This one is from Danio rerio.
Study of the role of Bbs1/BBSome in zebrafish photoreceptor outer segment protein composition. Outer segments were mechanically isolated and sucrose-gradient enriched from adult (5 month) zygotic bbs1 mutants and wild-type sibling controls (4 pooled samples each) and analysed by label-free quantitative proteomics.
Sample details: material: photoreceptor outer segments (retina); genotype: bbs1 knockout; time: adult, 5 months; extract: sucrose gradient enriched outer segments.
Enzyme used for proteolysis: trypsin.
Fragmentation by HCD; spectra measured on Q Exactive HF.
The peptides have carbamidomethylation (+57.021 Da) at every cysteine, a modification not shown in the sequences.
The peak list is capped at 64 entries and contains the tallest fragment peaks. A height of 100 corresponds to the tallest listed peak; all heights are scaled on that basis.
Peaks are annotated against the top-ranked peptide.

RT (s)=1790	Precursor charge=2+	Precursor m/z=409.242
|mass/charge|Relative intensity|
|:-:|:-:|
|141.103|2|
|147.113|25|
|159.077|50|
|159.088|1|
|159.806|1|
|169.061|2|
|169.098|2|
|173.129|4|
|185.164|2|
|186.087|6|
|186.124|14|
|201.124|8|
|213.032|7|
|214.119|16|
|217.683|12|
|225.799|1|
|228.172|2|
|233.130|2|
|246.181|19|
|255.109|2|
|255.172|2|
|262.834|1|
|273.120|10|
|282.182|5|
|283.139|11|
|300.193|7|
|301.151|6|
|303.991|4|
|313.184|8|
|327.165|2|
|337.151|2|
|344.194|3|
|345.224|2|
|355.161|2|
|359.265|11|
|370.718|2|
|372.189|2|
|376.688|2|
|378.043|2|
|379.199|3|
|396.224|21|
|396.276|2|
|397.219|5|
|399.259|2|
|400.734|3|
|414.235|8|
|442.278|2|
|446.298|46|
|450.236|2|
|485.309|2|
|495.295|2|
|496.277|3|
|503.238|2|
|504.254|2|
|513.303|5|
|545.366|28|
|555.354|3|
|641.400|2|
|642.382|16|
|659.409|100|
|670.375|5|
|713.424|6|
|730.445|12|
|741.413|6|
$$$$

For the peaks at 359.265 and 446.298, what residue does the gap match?
Taking the difference yields 87.033, in agreement with serine (S), residue mass 87.032.

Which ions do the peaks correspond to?
147.113 is y1 +K, 246.181 is y2 +V, 359.265 is y3 +L, 446.298 is y4 +S, 545.366 is y5 +V, 659.409 is y6 +N, 730.445 is y7 +A, 159.077 is b2 +SA, 273.120 is b3 +N, 372.189 is b4 +V, 228.172 is y2-H2O, 641.400 is y6-H2O, 642.382 is y6-NH3, 713.424 is y7-NH3, 255.109 is b3-H2O, 355.161 is b4-NH3, 344.194 is a4, 400.734 is prec-NH3(2+), 173.129 is SL-CO internal, 186.087 is AN internal, 186.124 is NV-CO internal, 201.124 is SL internal, 214.119 is NV internal, 282.182 is VSL-H2O internal, 283.139 is NVS-H2O internal, 300.193 is VSL internal, 301.151 is NVS internal, 399.259 is VSLV internal, 414.235 is NVSL internal

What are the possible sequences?
SANVSLVK (99%)

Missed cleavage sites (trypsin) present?
No, none.

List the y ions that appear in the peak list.
y1, y2, y3, y4, y5, y6 and y7.

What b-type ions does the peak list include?
b2, b3 and b4.